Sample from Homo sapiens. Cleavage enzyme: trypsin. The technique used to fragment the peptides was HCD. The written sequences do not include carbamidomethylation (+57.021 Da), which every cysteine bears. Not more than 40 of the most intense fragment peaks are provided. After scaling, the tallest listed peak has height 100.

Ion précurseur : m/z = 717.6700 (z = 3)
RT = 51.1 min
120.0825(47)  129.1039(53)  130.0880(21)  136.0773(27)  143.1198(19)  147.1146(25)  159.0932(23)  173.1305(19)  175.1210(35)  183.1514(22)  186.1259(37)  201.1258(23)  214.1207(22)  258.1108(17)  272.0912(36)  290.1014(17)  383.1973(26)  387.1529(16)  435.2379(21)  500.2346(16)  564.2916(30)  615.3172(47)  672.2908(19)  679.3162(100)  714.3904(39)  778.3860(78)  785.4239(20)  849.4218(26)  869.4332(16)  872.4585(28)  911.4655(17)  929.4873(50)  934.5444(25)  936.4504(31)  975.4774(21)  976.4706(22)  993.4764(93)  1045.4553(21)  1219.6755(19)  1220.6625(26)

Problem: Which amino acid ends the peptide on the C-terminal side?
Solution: Arginine, symbol R.

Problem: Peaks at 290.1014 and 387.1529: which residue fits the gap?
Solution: Difference 97.0515, in line with proline (P) (residue mass 97.0528).

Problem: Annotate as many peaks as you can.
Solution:
y1: 175.1210
y4: 564.2916
y5: 679.3162
y6: 778.3860
y7: 849.4218
y8: 936.4504
y9: 993.4764
b3: 290.1014
b4: 387.1529
b7: 672.2908
b11: 1045.4553
y5-CH4SO: 615.3172
y6-CH4SO: 714.3904
y7-CH4SO: 785.4239
y8-CH4SO: 872.4585
b3-H2O: 272.0912
internal DPLG: 383.1973

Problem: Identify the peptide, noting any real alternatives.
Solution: SSDPLGDTASNLGSAVDELM(+15.99)R
Confidence in the match: 99%
Other possibilities: none in contention

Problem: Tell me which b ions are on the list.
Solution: b3, b4, b7 and b11.